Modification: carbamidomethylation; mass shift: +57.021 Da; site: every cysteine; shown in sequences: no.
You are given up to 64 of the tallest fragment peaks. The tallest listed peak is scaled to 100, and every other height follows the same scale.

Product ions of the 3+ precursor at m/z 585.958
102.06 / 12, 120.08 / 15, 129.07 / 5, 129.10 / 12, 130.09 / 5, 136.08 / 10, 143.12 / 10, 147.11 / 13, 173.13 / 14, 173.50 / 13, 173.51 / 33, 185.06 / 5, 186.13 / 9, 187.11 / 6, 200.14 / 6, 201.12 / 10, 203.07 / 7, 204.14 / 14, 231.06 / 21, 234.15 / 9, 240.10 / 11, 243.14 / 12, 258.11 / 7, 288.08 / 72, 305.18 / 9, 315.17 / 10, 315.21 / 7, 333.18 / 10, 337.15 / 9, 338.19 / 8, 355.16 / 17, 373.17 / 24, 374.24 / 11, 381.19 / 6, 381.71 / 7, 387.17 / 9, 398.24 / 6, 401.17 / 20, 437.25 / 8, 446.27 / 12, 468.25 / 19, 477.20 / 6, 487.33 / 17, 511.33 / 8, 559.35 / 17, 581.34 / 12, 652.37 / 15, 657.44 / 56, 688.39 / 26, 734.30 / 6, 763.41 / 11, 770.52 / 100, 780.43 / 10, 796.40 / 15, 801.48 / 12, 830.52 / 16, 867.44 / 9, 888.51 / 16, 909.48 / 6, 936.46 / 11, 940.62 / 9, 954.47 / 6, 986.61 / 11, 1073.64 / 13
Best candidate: EQFVDDLEQALYASK
Estimated confidence: 99%
Modifications: none | Elemental formula: C78H118N18O28 | Theoretical neutral mass: 1754.8363 Da
Interpreted peaks: [(102.06, "a1"), (120.08, "immonium F"), (129.10, "y1-18"), (130.09, "y1-17"), (136.08, "immonium Y"), (147.11, "y1"), (234.15, "y2"), (240.10, "b2-18"), (258.11, "b2"), (305.18, "y3"), (381.71, "y7-18(2+)"), (387.17, "b3-18"), (468.25, "y4"), (477.20, "int. FVDD"), (581.34, "y5"), (652.37, "y6"), (734.30, "b6"), (763.41, "y7-17"), (780.43, "y7"), (909.48, "y8")]
Another precursor seems to contribute: DDGILAVLNIK, charge 2, m/z 585.84; its peaks: b2 231.06, b3 288.08, y3 374.24, b4 401.17, y4 487.33, y6 657.44, y7 770.52, y9 940.62

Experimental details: The sample under study is from Saccharomyces cerevisiae. Recorded for this sample: method: nano C18 LC, Orbitrap Fusion DDA, label-free. Enzymatic digestion was performed using trypsin. Ion dissociation was performed by HCD.